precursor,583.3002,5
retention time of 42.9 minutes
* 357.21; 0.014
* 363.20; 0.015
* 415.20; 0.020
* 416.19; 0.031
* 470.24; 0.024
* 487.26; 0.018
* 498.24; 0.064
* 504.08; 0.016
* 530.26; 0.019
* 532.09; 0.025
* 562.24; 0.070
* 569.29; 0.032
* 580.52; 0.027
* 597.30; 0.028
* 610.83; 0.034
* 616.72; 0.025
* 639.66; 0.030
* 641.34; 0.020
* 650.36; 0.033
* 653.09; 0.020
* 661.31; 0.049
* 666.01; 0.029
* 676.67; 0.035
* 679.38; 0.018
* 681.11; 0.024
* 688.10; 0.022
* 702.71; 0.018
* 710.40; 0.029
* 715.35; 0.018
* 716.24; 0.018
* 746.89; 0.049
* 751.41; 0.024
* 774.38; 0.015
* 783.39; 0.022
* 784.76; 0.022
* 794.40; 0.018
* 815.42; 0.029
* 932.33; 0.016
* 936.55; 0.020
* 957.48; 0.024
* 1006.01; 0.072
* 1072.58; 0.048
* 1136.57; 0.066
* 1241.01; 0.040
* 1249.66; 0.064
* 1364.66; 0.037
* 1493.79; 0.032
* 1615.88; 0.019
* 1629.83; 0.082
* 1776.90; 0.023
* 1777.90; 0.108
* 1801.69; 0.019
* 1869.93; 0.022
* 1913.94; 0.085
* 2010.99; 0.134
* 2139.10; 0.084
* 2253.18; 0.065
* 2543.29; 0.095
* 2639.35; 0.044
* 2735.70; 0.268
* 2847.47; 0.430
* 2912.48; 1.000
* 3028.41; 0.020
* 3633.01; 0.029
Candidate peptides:
- SRNGM[Oxidation]VLKPHFHKDWQRRVATWF (confidence 99%)
Molecular formula: C133H198N42O31S
Calculated mass: 2911.4929 Da
Protein match: Large ribosomal subunit protein eL13 (RPL13, P26373)
Observed mass: 2911.465 Da
Stretches of unproven order: S1-G4, W15-F23
Matched peaks: [(1249.66, "y9"), (1364.66, "y10"), (746.89, "y11^2"), (1629.83, "y12"), (815.42, "y12^2"), (1776.90, "y13"), (1913.94, "y14"), (957.48, "y14^2"), (2010.99, "y15"), (1006.01, "y15^2"), (2139.10, "y16"), (751.41, "y17^3"), (415.20, "b4"), (562.24, "b5"), (661.31, "b6"), (774.38, "b7"), (1136.57, "b10"), (498.24, "b5-CH4SO"), (597.30, "b6-CH4SO"), (710.40, "b7-CH4SO"), (2543.29, "b21-H2O"), (2912.48, "precursor")]

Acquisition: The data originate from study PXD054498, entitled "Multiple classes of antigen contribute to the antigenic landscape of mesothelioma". The sample derives from Homo sapiens. Recorded for this sample: material: pleural effusion cells; clinical group: epithelioid malignant pleural mesothelioma; extract: HLA class I peptides (W6/32 immunoprecipitation). The samples were not digested with a protease. Data acquired on Bruker Daltonics timsTOF series.